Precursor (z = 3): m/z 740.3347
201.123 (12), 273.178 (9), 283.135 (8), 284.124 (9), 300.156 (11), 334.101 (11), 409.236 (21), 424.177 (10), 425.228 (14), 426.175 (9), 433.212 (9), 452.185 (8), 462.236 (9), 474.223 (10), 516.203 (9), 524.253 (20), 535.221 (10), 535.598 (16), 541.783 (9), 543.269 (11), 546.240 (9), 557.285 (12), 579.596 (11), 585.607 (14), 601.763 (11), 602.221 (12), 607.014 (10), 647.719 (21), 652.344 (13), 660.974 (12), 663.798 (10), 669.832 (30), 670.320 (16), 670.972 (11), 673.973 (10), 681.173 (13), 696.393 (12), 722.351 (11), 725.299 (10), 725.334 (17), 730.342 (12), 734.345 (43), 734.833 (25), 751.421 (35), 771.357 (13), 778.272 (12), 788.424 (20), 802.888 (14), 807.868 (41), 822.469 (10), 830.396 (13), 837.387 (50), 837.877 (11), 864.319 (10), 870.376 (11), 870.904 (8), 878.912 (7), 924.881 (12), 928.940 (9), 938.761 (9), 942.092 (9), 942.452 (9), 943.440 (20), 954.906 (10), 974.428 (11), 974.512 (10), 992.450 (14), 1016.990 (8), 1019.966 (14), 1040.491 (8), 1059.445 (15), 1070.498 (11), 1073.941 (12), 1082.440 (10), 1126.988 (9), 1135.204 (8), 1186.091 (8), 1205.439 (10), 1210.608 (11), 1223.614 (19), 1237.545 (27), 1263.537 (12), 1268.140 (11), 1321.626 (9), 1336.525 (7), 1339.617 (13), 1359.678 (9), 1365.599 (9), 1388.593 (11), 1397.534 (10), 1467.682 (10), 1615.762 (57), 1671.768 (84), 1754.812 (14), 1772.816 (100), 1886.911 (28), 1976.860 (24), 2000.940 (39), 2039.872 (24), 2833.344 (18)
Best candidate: W[+31.9898]DLTGFEEEEEAVKDHPR [0.90]
PTMs: dioxidation on W1; Formula: C96H139N25O36; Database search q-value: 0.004; Source protein: Anoctamin-1 (Ano1, Q8BHY3); Stretches of unproven order: P17-R18
Peak annotations:
1772.816: y15
1671.768: y14
734.345: y12++
807.868: y13++
2000.940: y17
751.421: y6
409.236: y3
943.440: y16++
524.253: y4
725.334: y12-H2O++
992.450: y17-NH3++
1754.812: y15-H2O
652.344: y5
334.101: b2
300.156: internal EAV
974.428: b16++
1397.534: b11
1467.682: y12
822.469: y7
1321.626: y11-NH3

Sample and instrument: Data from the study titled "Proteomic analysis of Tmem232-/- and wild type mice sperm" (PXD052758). Species: Mus musculus. Sample details: material: sperm from caudal epididymis; time: 8 weeks old; multiplexed genotypes: Tmem232 knockout and wild type. The peptides come from proteins digested with trypsin. Tandem mass spectra were obtained on timsTOF Pro. Peaks come from MaxQuant's processed lists, in which most multiply charged fragments are given as 1+.